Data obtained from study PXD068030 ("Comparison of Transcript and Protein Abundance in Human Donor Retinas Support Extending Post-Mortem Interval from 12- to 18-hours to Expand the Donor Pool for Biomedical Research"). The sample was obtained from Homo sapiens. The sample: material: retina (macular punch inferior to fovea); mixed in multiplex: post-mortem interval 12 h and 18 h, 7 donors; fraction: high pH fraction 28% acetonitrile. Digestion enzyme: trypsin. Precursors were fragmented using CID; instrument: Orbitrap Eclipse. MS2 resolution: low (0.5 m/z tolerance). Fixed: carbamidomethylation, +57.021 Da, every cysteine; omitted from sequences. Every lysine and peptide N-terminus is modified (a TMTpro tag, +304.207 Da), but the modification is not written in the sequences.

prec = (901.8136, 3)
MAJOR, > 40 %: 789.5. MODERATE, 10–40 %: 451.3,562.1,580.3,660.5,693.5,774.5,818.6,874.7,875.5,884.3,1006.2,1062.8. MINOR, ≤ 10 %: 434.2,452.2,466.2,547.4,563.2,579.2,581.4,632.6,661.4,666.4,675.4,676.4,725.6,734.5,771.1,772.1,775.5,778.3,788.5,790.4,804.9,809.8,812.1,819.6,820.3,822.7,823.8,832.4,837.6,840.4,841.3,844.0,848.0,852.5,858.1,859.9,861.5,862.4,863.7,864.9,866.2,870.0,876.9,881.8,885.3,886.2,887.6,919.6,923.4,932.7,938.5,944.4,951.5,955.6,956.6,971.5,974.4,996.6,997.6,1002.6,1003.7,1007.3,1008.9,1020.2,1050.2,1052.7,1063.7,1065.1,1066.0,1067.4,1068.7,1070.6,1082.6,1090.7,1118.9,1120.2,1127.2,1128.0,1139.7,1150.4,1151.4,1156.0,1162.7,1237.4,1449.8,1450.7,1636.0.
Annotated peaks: 451.3 [y1 +K] | 580.3 [y2 +E] | 693.5 [y3 +L] | 955.6 [y5 +DF] | 1068.7 [y6 +L] | 774.5 [b4] | 887.6 [b5 +L] | 1002.6 [b6 +D] | 1162.7 [b7 +C] | 1449.8 [b10 +SAE] | 818.6 [b11 2+ +W] | 874.7 [b12 2+ +L] | 1062.8 [b15 2+ +DFL] | 1006.2 [b14 2+ or y14-H2O 2+] | 452.2 [y1 M+1] | 581.4 [y2 M+1] | 775.5 [b4 M+1] | 956.6 [y5 M+1] | 1450.7 [b10 M+1]
ID: EQLVLDCSAEWLDFLEK (0.99)
Precursor error: +2.5 ppm
Explained intensity: 32%
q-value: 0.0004
Protein: DNA mismatch repair protein Msh3 (MSH3, P20585)
Position in protein: 797-813
Taxon: Homo sapiens
Measured neutral mass: 2702.419 Da